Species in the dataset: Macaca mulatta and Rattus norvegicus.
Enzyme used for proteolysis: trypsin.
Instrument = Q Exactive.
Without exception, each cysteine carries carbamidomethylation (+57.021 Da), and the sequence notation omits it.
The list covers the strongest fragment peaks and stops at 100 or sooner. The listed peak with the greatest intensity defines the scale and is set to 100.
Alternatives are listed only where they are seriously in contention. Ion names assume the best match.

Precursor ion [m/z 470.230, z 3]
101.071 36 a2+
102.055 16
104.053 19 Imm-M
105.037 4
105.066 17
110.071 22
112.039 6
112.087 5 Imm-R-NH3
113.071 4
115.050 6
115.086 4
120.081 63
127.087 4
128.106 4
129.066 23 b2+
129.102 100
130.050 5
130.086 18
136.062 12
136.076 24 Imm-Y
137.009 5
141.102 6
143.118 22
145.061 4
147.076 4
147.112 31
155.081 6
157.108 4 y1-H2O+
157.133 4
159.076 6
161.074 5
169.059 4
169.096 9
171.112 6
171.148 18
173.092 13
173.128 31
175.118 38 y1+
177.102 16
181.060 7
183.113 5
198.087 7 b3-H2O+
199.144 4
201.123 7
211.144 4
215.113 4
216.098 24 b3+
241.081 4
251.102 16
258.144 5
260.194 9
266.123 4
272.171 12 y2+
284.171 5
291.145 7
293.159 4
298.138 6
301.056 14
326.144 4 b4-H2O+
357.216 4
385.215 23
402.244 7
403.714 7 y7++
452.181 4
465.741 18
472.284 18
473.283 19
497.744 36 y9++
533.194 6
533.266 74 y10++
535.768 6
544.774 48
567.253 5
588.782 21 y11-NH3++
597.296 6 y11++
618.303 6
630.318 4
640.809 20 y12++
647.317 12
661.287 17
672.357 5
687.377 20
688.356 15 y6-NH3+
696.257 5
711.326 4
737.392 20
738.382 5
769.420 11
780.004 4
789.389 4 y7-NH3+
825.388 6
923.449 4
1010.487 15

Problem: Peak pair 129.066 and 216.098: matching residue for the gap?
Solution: Subtraction gives 87.032, which matches the residue mass of serine (S) (87.032).

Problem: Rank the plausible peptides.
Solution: GASQAGMTGYGRPR
Assignment confidence: 99%
Not ruled out: nothing close
Another precursor seems to contribute: VVTVSGEPEQVHK/3 at m/z 470.25, with y1+ 147.112, b2+ 199.144, y2+ 284.171, b7+ 672.357, y6+ 737.392, y8+ 923.449, y9+ 1010.487